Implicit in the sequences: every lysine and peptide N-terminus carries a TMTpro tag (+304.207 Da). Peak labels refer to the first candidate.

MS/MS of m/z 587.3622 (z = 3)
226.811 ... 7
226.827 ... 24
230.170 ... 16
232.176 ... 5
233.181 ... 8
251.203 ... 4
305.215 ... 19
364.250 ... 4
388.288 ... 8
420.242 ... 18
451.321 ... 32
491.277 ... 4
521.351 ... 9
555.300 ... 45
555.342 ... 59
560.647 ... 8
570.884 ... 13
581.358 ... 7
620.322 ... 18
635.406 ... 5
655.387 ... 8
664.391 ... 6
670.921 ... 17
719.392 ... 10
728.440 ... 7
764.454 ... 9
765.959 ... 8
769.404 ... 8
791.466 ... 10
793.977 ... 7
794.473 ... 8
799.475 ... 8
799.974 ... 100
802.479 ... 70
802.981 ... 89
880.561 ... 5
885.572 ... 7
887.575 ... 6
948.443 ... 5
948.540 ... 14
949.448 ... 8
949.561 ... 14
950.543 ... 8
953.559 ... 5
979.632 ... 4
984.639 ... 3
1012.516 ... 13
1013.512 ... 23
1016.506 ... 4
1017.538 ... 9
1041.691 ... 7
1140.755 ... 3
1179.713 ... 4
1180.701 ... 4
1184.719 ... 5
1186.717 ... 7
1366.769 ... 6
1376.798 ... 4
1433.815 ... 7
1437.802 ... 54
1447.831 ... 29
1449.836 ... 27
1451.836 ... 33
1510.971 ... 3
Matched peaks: 305.22: whole tag | 420.24: b1 | 451.32: y1 | 491.28: b2 | 521.35: y4++ | 570.88: y5++ | 581.36: prec-H2O+++ | 620.32: b3 | 635.41: y6++ | 655.39: b7++ | 670.92: y7++ | 719.39: b4 | 1041.69: y4 | 1140.76: y5
Proposed sequence: DAEVGTKK (0.99)
Modifications: only the fixed ones
Chemical formula: C59[13C]21H137N13[15N]6O23
Calculated monoisotopic mass: 1759.0661 Da
Mass error: -0.8 ppm
Share of listed intensity explained: 17%
Cleavages seen: 5 of 7
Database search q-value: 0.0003
Neutral mass: 1759.065 Da
Order not shown by the fragments: G5-K7

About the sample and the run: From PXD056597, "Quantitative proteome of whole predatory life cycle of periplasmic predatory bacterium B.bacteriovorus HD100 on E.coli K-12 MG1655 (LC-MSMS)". Origin (species): Bdellovibrio bacteriovorus HD100. Recorded for this sample: strain: HD100 and K-12 MG1655; material: cell pellet; genotype: wild type; medium: Ca/HEPES buffer. Protease used: trypsin. Spectra from Orbitrap Fusion Lumos.